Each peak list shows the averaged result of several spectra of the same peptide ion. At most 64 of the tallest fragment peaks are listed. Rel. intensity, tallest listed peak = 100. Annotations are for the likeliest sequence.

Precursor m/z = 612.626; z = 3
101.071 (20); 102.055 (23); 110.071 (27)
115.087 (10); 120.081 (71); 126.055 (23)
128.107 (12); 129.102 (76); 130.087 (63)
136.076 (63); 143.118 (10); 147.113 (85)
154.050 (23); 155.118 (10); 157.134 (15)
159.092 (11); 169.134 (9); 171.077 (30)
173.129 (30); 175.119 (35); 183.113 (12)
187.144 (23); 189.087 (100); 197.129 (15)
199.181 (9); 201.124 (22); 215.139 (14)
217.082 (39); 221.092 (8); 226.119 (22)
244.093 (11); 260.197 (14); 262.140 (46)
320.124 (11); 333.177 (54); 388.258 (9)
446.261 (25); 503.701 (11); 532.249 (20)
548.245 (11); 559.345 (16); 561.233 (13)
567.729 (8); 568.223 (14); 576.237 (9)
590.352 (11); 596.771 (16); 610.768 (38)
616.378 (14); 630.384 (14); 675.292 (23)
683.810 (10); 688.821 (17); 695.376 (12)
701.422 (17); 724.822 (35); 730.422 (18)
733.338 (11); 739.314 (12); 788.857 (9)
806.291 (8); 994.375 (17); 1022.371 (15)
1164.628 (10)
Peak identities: 147.113 is y1 +K; 262.140 is y2 +D; 333.177 is y3 +A; 446.261 is y4 +I; 559.345 is y5 +L; 630.384 is y6 +A; 701.422 is y7 +A; 1164.628 is y11; 695.376 is y13++ +PQ; 217.082 is b2 +SE; 1022.371 is b9; 129.102 is y1-H2O; 130.087 is y1-NH3; 189.087 is a2; 994.375 is a9; 576.237 is int. PQAQE[+21.9819]; 101.071 is immonium Q; 102.055 is immonium E
Peptide: SEDDPQAQELAALIADK with a sodium ion in place of a proton (+21.982 Da); the site is not settled
ID confidence: confident
Taxon: Escherichia coli

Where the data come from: Derived from Escherichia coli. Which fragmentation method? HCD.